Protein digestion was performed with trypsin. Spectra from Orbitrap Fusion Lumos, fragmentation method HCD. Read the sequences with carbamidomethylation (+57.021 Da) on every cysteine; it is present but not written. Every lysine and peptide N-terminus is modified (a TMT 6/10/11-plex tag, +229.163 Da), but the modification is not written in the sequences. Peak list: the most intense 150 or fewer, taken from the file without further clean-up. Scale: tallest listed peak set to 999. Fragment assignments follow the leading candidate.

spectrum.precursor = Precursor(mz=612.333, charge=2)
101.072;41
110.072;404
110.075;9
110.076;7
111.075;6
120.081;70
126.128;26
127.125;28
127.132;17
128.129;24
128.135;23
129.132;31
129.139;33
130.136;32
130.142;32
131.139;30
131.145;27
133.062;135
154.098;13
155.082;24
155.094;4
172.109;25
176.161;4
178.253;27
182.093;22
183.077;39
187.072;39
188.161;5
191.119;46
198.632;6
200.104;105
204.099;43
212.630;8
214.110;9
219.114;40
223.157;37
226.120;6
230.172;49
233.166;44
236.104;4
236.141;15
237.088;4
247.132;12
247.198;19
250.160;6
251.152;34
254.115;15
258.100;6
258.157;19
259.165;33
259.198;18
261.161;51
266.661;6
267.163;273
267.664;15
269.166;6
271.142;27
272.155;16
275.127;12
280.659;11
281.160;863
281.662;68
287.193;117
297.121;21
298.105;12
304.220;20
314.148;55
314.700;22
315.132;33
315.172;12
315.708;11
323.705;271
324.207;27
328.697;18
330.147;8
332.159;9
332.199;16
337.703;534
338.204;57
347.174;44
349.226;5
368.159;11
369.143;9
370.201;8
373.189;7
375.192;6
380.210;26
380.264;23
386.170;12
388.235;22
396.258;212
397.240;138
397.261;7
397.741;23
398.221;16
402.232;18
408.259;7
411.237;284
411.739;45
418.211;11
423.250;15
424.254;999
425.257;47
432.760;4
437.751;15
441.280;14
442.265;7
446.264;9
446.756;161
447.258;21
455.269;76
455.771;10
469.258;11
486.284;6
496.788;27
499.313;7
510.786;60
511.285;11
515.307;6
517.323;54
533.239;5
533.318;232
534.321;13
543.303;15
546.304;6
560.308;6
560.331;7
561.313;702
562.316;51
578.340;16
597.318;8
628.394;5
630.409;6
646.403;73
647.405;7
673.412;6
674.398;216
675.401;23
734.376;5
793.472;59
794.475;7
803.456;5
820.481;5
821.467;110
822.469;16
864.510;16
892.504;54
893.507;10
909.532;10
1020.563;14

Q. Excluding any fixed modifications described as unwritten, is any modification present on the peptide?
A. The answer is no.

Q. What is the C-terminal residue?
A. Asparagine (N)

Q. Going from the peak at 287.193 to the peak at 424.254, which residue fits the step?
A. The gap amounts to 137.061; the matching residue is histidine (H) at residue mass 137.059.

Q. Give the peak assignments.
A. 133.062 y1 +N, 204.099 y2 +A, 332.159 y3 +Q, 287.193 b1 +G, 424.254 b2 +H, 561.313 b3 +H, 674.398 b4 +L, 337.703 b4(2+), 821.467 b5 +F, 411.237 b5(2+), 892.504 b6 +A, 446.756 b6(2+), 1020.563 b7 +Q, 510.786 b7(2+), 546.304 b8(2+) +A, 187.072 y2-17, 314.148 y3-18, 315.132 y3-17, 386.170 y4-17, 533.239 y5-17, 543.303 b3-18, 328.697 b4-18(2+), 803.456 b5-18, 402.232 b5-18(2+), 437.751 b6-18(2+), 259.198 a1, 396.258 a2, 533.318 a3, 646.403 a4, 793.472 a5, 864.510 a6, 172.109 AQ-28 internal, 191.119 FA-28 internal, 200.104 AQ internal, 219.114 FA internal, 223.157 HL-28 internal, 233.166 LF-28 internal, 247.132 HH-28 internal, 251.152 HL internal, 261.161 LF internal, 271.142 AQA internal, 275.127 HH internal, 332.199 LFA internal, 347.174 FAQ internal, 398.221 HLF internal, 418.211 FAQA internal, 469.258 HLFA internal, 101.072 Q immonium, 110.072 H immonium, 120.081 F immonium, 230.172 intact tag, 126.128 tag reporter, 127.125 tag reporter, 127.132 tag reporter, 128.129 tag reporter, 128.135 tag reporter, 129.132 tag reporter, 129.139 tag reporter, 130.136 tag reporter, 130.142 tag reporter, 131.139 tag reporter, 131.145 tag reporter, 111.075 H immonium iso1, 338.204 b4(2+) iso1, 397.261 a2 iso1, 411.739 b5(2+) iso1, 425.257 b2 iso1, 447.258 b6(2+) iso1, 511.285 b7(2+) iso1, 534.321 a3 iso1, 562.316 b3 iso1, 647.405 a4 iso1, 675.401 b4 iso1, 794.475 a5 iso1, 822.469 b5 iso1, 893.507 b6 iso1

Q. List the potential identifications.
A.
#1 GHHLFAQAN (prob. 99%)

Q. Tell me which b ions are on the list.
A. b1, b2, b3, b4, b5, b6, b7 and b8.

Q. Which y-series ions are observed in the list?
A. y1, y2 and y3.

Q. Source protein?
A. Fatty acid biosynthesis transcriptional regulator (Dhaf_3822, B8FRS8), residues 107 to 115.